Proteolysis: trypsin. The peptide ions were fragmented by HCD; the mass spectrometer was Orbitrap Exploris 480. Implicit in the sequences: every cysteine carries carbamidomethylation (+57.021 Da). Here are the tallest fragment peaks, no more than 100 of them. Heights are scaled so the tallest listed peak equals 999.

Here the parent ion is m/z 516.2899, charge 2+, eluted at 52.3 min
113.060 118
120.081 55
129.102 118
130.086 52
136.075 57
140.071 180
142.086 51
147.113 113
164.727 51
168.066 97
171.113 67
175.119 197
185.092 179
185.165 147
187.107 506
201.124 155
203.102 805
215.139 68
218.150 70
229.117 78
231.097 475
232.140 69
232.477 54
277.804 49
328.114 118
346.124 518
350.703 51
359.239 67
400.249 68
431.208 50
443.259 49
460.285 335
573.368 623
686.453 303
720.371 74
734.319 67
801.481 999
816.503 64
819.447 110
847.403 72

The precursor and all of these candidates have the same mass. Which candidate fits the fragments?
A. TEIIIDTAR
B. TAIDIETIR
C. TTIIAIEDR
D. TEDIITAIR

Option D. Count the b and y ions that match: 3 for A, 1 for B, 2 for C and 8 for D.

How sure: secure
Peak identities: 175.119 -> y(1) | 201.124 -> internal DI-CO | 203.102 -> a(2) | 215.139 -> internal IT | 229.117 -> internal DI | 231.097 -> b(2) | 328.114 -> b(3)-H2O | 346.124 -> b(3) | 359.239 -> y(3) | 443.259 -> y(4)-NH3 | 460.285 -> y(4) | 573.368 -> y(5) | 686.453 -> y(6) | 801.481 -> y(7)